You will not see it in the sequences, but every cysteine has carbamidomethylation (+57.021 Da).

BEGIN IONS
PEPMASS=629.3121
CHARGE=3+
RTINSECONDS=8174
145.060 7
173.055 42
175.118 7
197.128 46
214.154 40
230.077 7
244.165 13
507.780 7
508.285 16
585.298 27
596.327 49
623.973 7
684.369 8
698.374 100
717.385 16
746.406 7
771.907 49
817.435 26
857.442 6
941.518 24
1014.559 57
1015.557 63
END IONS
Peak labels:
698.374: y12 2+
771.907: y13 2+
596.327: y10 2+
173.055: b2
941.518: y8
244.165: y2
230.077: b3
145.060: a2
857.442: y15 2+
Call: DGGNFGFHIDNALRQPK - 0.90
Calculated mass: 1884.9231 Da
Explained intensity: 48%
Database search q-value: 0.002
Source protein: PKHD-type hydroxylase PP_0862 (PP_0862, Q88PI8)
Location: 89-105
Measured neutral mass: 1884.914 Da

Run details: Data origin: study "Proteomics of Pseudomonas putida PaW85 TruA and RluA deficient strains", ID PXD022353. Species sampled: Pseudomonas putida KT2440. The study asks how loss of the tRNA pseudouridine synthases TruA or RluA changes the proteome of Pseudomonas putida, in relation to an elevated mutation frequency. Wild-type, truA deletion and rluA deletion strains were grown in three independent cultures each to mid-log phase and compared by label-free whole-cell proteomics. Sample conditions: strain: PaW85 (KT2440 isogenic); material: whole cells; genotype: wild type; medium: M9 glucose + casamino acids; time: mid-log phase. Protease for the digest: trypsin. The peptides were measured on LTQ Orbitrap XL.